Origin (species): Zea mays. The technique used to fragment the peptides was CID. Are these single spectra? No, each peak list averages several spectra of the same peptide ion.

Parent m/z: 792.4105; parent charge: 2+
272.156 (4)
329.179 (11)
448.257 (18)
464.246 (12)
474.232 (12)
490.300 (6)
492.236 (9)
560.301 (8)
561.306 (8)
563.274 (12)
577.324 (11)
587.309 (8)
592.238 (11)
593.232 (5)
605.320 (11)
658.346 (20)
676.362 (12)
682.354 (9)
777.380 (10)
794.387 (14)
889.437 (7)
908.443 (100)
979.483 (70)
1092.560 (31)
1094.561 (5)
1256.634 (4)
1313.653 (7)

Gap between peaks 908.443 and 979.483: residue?
The residue matching the gap of 71.040 is alanine (A), residue mass 71.037.

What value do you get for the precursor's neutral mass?
(m/z − 1.00728) × 2 = 1582.806 Da.

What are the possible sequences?
GTLGYLAPEYAMLGK - 0.99

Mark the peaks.
- 272.156: b3
- 329.179: b4
- 448.257: y4
- 464.246: a5
- 474.232: b5-18
- 492.236: b5
- 577.324: a6
- 587.309: b6-18
- 592.238: int PEYAM
- 593.232: int PEYAM M+1
- 605.320: b6
- 658.346: b7-18
- 676.362: b7
- 682.354: y6
- 908.443: y8
- 979.483: y9
- 1092.560: y10

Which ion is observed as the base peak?
m/z 908.443 is labelled y8, which refers to the last 8 residues (PEYAMLGK), charge 1+.

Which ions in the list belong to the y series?
y4, y6, y8, y9 and y10.

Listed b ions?
b3, b4, b5, b6 and b7.